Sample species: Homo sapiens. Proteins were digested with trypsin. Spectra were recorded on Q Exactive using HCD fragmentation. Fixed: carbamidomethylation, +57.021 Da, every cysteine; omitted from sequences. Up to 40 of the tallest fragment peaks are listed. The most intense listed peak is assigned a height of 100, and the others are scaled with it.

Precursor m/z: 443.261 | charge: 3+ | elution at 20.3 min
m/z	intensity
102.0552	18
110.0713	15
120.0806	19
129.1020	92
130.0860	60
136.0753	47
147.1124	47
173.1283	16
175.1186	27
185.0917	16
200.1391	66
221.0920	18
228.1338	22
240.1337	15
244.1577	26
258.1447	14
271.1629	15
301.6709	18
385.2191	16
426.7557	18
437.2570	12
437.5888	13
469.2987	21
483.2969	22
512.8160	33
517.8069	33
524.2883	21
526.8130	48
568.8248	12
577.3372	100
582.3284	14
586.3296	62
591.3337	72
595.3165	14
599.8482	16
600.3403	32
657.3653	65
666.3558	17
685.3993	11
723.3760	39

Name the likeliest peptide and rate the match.
RLN[Deamidated]RPLTLSEK - very strong, 98%

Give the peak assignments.
y1-H2O+ 129.1020 | b10++ 591.3337 | y1-NH3+ 130.0860 | b9++ 526.8130 | y1+ 147.1124 | b9-H2O++ 517.8069 | b8++ 483.2969 | b4-NH3+ 524.2883 | b7++ 426.7557 | E immonium 102.0552 | b3+ 385.2191 | b4++ 271.1629 | y2-H2O+ 258.1447 | b10-H2O++ 582.3284 | prec-NH3+++ 437.5888 | prec-H2O+++ 437.2570

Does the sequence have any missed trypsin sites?
Number missed: 1, directly after R1.

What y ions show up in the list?
y1.

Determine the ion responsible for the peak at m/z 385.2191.
m/z 385.2191 is due to b3+, that is, the first 3 residues (RLN), charge 1+.